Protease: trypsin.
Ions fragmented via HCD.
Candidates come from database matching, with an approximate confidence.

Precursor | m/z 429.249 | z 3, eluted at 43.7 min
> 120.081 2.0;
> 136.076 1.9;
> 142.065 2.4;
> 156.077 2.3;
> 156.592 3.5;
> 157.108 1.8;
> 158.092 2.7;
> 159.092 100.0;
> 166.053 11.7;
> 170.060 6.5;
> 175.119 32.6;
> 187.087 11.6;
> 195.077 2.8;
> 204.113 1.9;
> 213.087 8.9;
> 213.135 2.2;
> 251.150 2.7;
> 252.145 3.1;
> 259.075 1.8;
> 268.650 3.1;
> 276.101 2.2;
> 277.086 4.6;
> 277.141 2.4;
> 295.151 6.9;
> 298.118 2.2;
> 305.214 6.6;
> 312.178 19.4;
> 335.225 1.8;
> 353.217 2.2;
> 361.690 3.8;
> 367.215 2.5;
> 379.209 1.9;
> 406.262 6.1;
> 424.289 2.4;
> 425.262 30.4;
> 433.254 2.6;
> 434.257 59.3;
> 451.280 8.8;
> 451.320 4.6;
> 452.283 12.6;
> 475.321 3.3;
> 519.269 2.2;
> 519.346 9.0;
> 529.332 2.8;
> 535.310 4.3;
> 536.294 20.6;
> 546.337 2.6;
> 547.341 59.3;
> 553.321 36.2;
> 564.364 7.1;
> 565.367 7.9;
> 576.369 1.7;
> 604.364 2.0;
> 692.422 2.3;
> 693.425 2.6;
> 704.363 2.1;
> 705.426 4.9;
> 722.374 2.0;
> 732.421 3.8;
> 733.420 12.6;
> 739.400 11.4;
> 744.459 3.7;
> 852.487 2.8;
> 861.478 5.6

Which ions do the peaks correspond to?
156.592 y2²⁺
157.108 y1-H2O
158.092 y1-NH3
159.092 W immonium
175.119 y1
213.135 y3²⁺
251.150 int. IH
268.650 y4-NH3²⁺
295.151 y2-NH3
305.214 tag ion
312.178 y2
361.690 y5-NH3²⁺
379.209 int. QIH
406.262 a1
425.262 y3
434.257 b1
519.346 a2
529.332 b2-H2O
535.310 y4-H2O
536.294 y4-NH3
547.341 b2
553.321 y4
705.426 a3
722.374 y5-NH3
733.420 b3
739.400 y5
852.487 y6
861.478 b4

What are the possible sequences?
1) (+304.21)-ELWQIHR | 0.99

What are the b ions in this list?
b1, b2, b3 and b4.